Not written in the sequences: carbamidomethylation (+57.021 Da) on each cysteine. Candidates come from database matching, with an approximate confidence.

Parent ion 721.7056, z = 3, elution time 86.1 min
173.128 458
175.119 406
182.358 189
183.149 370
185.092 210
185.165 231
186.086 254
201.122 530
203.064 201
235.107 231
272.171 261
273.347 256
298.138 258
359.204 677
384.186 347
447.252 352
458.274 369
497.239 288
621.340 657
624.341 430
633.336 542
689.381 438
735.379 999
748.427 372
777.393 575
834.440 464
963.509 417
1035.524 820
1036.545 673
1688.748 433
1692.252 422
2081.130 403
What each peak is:
| m/z | ion |
|---|---|
| 735.379 | y(6) |
| 1035.524 | y(9) |
| 359.204 | y(3) |
| 621.340 | y(5) |
| 201.122 | b(2) |
| 834.440 | y(7) |
| 173.128 | a(2) |
| 175.119 | y(1) |
| 458.274 | y(4) |
| 384.186 | b(4)-H2O |
| 272.171 | y(2) |
| 298.138 | b(3)-NH3 |
| 185.092 | SP internal |
Interpretation: SLNSVGGVATEINSVNYVSPR
Confidence in the match: 90%
Formula: C92H151N27O33
Calculated mass: 2162.0968 Da
Error: -0.8 ppm
Intensity explained: 48%
Bond coverage: 9 of 20
Specificity: one end was not made by the enzyme

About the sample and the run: Recorded for this sample: organism: bacterioplankton community (unclassified bacteria); material: seawater, 0.2-3 µm filter fraction (free-living bacteria); setting: coastal North Sea, 1 m depth, spring phytoplankton bloom; time: sampling day 7; time of day: 9 pm (late); fraction: gel slice 19. Cleavage enzyme: trypsin. Setup: Q Exactive, HCD.